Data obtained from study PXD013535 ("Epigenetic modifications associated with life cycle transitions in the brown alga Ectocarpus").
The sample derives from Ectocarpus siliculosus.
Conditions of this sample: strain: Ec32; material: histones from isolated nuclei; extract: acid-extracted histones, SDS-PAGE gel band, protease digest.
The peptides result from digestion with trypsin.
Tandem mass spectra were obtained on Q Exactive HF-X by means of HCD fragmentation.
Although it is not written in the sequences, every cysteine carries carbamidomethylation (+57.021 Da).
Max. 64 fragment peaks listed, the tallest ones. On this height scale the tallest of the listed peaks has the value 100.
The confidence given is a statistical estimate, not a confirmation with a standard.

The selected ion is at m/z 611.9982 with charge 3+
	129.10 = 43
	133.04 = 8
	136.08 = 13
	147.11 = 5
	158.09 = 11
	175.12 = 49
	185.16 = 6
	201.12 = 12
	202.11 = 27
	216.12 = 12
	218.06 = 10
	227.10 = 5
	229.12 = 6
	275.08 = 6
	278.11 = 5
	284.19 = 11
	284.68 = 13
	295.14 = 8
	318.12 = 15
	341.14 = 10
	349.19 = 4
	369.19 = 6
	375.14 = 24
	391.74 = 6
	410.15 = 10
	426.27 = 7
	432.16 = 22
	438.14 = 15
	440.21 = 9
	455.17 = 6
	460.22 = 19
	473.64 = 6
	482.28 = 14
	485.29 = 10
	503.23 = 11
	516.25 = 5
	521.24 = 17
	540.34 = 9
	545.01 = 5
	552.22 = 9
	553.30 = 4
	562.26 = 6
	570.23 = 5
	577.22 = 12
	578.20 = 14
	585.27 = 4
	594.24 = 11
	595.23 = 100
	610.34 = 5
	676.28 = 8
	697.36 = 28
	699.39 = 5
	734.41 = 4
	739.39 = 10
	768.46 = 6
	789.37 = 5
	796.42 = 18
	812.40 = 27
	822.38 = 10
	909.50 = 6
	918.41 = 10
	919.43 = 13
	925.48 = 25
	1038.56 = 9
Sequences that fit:
  DLKPENVLLDSQGHIR: 99%
Mods: none | Calculated monoisotopic mass: 1832.9745 Da | Error: -0.9 ppm | Intensity explained: 26% | Backbone bonds with an ion: 9 of 15 | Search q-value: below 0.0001 | Species: Ectocarpus siliculosus | Measured neutral mass: 1832.973 Da | Residues whose order the peaks leave open: D1-L2, P4-V7, G13-I15
Ions assigned: {"y1-NH3": 158.09, "y1": 175.12, "a2": 201.12, "b2": 229.12, "PEN internal": 341.14, "y6^2": 349.19, "PENV internal": 440.21, "y4": 482.28, "y5": 610.34, "y13^2": 739.39, "b7": 796.42, "y7": 812.40, "b8": 909.50, "y8": 925.48, "y9": 1038.56}